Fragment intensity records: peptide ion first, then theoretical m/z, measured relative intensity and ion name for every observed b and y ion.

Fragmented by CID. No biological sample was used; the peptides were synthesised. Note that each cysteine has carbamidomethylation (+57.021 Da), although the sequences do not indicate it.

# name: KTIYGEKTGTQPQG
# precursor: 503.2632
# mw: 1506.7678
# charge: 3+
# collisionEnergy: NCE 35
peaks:
204.098 = 1 y2
230.150 = 1 b2
253.652 = 1 b4++
282.163 = 1 b5++
301.151 = 25 y3
343.234 = 2 b3
346.684 = 1 b6++
410.732 = 3 b7++
429.209 = 1 y4
461.256 = 2 b8++
489.766 = 2 b9++
506.297 = 1 b4
530.257 = 1 y5
540.290 = 5 b10++
563.319 = 1 b5
583.278 = 1 y11++
587.278 = 3 y6
604.320 = 100 b11++
652.846 = 8 b12++
688.326 = 2 y7
690.344 = 1 y13++
692.361 = 6 b6
716.875 = 22 b13++
816.421 = 1 y8
820.456 = 1 b7
921.504 = 1 b8
945.464 = 1 y9
978.525 = 1 b9
1002.485 = 1 y10
1079.573 = 1 b10
1165.548 = 1 y11
//

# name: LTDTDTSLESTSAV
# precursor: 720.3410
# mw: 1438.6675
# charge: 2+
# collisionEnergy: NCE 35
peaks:
276.155 = 8 y3
330.166 = 7 b3
377.203 = 7 y4
431.214 = 7 b4
464.235 = 33 y5
546.241 = 24 b5
593.278 = 45 y6
647.288 = 33 b6
706.362 = 26 y7
734.320 = 7 b7
793.394 = 16 y8
847.404 = 39 b8
894.441 = 20 y9
976.447 = 100 b9
1009.468 = 5 y10
1063.479 = 7 b10
1164.527 = 10 b11
1225.543 = 3 y12
1251.559 = 14 b12
1322.596 = 7 b13
//

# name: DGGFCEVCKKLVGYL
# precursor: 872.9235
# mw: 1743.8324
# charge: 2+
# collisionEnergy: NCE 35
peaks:
295.165 = 2 y2
352.187 = 1 y3
377.146 = 4 b4
451.255 = 4 y4
527.210 = 1 b9++
537.176 = 3 b5
540.318 = 1 y9++
564.339 = 3 y5
591.258 = 4 b10++
647.800 = 15 b11++
666.219 = 6 b6
684.854 = 11 y11++
692.434 = 11 y6
697.334 = 47 b12++
725.844 = 7 b13++
758.389 = 11 y12++
765.287 = 11 b7
786.899 = 6 y13++
807.376 = 24 b14++
815.410 = 100 y14++
820.529 = 8 y7
925.318 = 7 b8
980.560 = 17 y8
1053.413 = 4 b9
1079.628 = 9 y9
1181.508 = 11 b10
1208.671 = 5 y10
1294.592 = 12 b11
1368.701 = 4 y11
1393.660 = 5 b12
1450.682 = 2 b13
1515.770 = 1 y12
1572.791 = 1 y13
1613.745 = 1 b14
//

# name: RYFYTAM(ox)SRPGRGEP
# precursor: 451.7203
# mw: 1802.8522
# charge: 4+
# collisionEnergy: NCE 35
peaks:
234.124 = 1 b3++
245.113 = 1 y2
256.809 = 1 y7+++
258.132 = 1 y5++
306.659 = 2 y6++
315.655 = 2 b4++
320.172 = 8 b2
334.831 = 3 y9+++
358.510 = 9 y10+++
366.179 = 12 b5++
384.709 = 7 y7++
398.190 = 7 b9+++
401.698 = 4 b6++
428.225 = 24 y8++
430.541 = 8 b10+++
458.236 = 1 y4
467.240 = 22 b3
475.215 = 4 b7++
495.570 = 2 y13+++
501.743 = 100 y9++
515.257 = 3 y5
520.589 = 2 b13+++
537.261 = 49 y10++
563.604 = 6 b14+++
587.785 = 29 y11++
612.310 = 10 y6
630.303 = 13 b4
645.308 = 1 b10++
669.317 = 2 y12++
731.351 = 4 b5
742.851 = 1 y13++
768.411 = 1 y7
802.388 = 1 b6
824.383 = 1 y14++
1036.456 = 1 b8
1073.516 = 1 y10
//

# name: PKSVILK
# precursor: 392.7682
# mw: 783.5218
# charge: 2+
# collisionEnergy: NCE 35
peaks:
147.113 = 15 y1
206.631 = 1 b4++
226.155 = 28 b2
236.678 = 1 y4++
260.197 = 11 y2
263.173 = 1 b5++
280.194 = 1 y5++
313.187 = 3 b3
319.715 = 1 b6++
344.242 = 7 y6++
373.281 = 6 y3
412.255 = 3 b4
472.349 = 6 y4
525.340 = 13 b5
559.381 = 100 y5
638.424 = 31 b6
687.476 = 24 y6
//

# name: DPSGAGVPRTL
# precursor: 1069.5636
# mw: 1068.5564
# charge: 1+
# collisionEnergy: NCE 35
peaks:
357.140 = 1 b4
428.178 = 1 b5
485.199 = 1 b6
486.303 = 1 y4
584.267 = 1 b7
585.372 = 1 y5
642.393 = 1 y6
681.320 = 1 b8
713.430 = 1 y7
770.452 = 1 y8
837.421 = 1 b9
857.484 = 2 y9
938.469 = 1 b10
954.537 = 100 y10
//

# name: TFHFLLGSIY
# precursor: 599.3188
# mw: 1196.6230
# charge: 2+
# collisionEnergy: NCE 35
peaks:
182.081 = 19 y1
249.123 = 1 b2
295.165 = 20 y2
323.671 = 1 b5++
380.213 = 1 b6++
382.197 = 3 y3
386.182 = 5 b3
408.724 = 1 b7++
439.219 = 17 y4
452.240 = 12 b8++
475.261 = 1 y8++
508.782 = 100 b9++
533.251 = 4 b4
548.795 = 1 y9++
552.303 = 20 y5
646.335 = 24 b5
665.387 = 2 y6
759.419 = 42 b6
812.455 = 4 y7
816.440 = 14 b7
903.472 = 59 b8
949.514 = 2 y8
1016.556 = 31 b9
1096.583 = 1 y9
//

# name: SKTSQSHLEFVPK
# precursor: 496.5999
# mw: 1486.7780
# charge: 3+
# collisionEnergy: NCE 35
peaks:
147.113 = 2 y1
159.095 = 1 b3++
172.121 = 1 y3++
216.134 = 21 b2
244.166 = 23 y2
310.156 = 1 b6++
310.176 = 1 y5++
317.182 = 3 b3
343.234 = 3 y3
366.718 = 4 y6++
404.214 = 2 b4
435.227 = 10 b8++
435.248 = 10 y7++
478.764 = 18 y8++
490.302 = 19 y4
532.273 = 1 b5
542.793 = 3 y9++
573.283 = 15 b10++
586.309 = 31 y10++
619.305 = 15 b6
619.345 = 15 y5
622.817 = 44 b11++
636.833 = 100 y11++
671.344 = 6 b12++
732.429 = 12 y6
756.363 = 5 b7
869.448 = 3 b8
869.488 = 3 y7
956.520 = 3 y8
998.490 = 1 b9
1084.579 = 1 y9
1145.559 = 1 b10
1171.611 = 1 y10
1244.627 = 1 b11
//

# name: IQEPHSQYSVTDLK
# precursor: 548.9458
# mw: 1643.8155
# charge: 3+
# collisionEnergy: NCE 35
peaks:
188.116 = 1 y3++
238.639 = 1 y4++
242.150 = 13 b2
260.197 = 14 y2
288.174 = 2 y5++
303.156 = 1 b5++
331.690 = 1 y6++
346.672 = 1 b6++
371.193 = 11 b3
375.224 = 1 y3
410.701 = 2 b7++
413.221 = 1 y7++
468.245 = 1 b4
476.271 = 2 y4
477.251 = 1 y8++
492.233 = 2 b8++
520.767 = 3 y9++
575.340 = 2 y5
585.283 = 2 b10++
589.296 = 28 y10++
605.304 = 3 b5
635.807 = 1 b11++
637.822 = 66 y11++
662.372 = 6 y6
693.320 = 100 b12++
702.344 = 65 y12++
749.862 = 1 b13++
766.373 = 36 y13++
820.395 = 1 b7
825.435 = 5 y7
953.494 = 1 y8
983.458 = 1 b8
1040.526 = 3 y9
1070.490 = 1 b9
1169.559 = 1 b10
1177.585 = 1 y10
1274.638 = 1 y11
1385.633 = 1 b12
//

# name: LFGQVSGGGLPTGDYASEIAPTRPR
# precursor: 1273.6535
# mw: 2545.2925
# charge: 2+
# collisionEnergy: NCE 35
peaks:
428.273 = 1 y3
446.240 = 1 b4
529.320 = 2 y4
545.308 = 3 b5
626.373 = 7 y5
632.340 = 5 b6
688.352 = 2 y12++
689.362 = 2 b7
697.410 = 7 y6
746.383 = 3 b8
767.386 = 1 y14++
803.405 = 9 b9
810.494 = 19 y7
815.913 = 5 y15++
872.455 = 3 y16++
900.966 = 5 y17++
916.489 = 18 b10
929.476 = 6 y18++
939.537 = 4 y8
957.987 = 7 y19++
1001.503 = 11 y20++
1013.541 = 2 b11
1026.569 = 13 y9
1051.037 = 5 y21++
1097.606 = 7 y10
1114.589 = 4 b12
1115.067 = 4 y22++
1138.071 = 4 b23++
1143.577 = 21 y23++
1171.611 = 3 b13
1186.598 = 5 b24++
1217.111 = 18 y24++
1260.670 = 100 y11
1286.638 = 8 b14
1375.696 = 4 y12
1432.718 = 4 y13
1449.701 = 2 b15
1520.738 = 3 b16
1533.766 = 1 y14
1607.770 = 2 b17
1630.818 = 10 y15
1736.813 = 3 b18
1743.902 = 1 y16
1800.924 = 1 y17
1849.897 = 1 b19
1857.945 = 1 y18
1914.967 = 2 y19
1920.934 = 4 b20
//

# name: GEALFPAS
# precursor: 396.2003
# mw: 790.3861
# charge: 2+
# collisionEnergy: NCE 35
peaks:
177.087 = 1 y2
187.071 = 60 b2
258.108 = 31 b3
274.140 = 60 y3
371.193 = 93 b4
421.208 = 100 y4
518.261 = 72 b5
534.292 = 17 y5
605.329 = 88 y6
615.314 = 1 b6
686.351 = 2 b7
734.372 = 1 y7
//

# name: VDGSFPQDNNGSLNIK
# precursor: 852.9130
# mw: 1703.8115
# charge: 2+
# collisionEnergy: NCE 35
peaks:
260.197 = 1 y2
272.124 = 1 b3
359.156 = 1 b4
374.240 = 4 y3
430.235 = 1 y8++
487.324 = 3 y4
487.749 = 3 y9++
506.225 = 9 b5
551.778 = 1 y10++
574.356 = 2 y5
600.304 = 40 y11++
603.277 = 1 b6
631.377 = 6 y6
673.839 = 21 y12++
717.355 = 1 y13++
731.336 = 2 b7
745.420 = 10 y7
745.865 = 10 y14++
803.379 = 2 y15++
846.363 = 1 b8
859.463 = 4 y8
960.406 = 1 b9
974.490 = 11 y9
1074.449 = 1 b10
1102.549 = 4 y10
1131.470 = 1 b11
1199.601 = 100 y11
1218.502 = 1 b12
1331.586 = 2 b13
1346.670 = 4 y12
1433.702 = 1 y13
1445.629 = 2 b14
1490.723 = 1 y14
1558.713 = 3 b15
1605.750 = 1 y15
//

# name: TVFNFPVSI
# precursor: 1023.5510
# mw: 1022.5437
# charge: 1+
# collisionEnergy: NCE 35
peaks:
318.202 = 1 y3
348.192 = 1 b3
415.255 = 98 y4
462.235 = 7 b4
562.324 = 35 y5
609.303 = 100 b5
676.366 = 17 y6
706.356 = 6 b6
805.424 = 46 b7
823.435 = 45 y7
892.456 = 41 b8
922.503 = 1 y8
//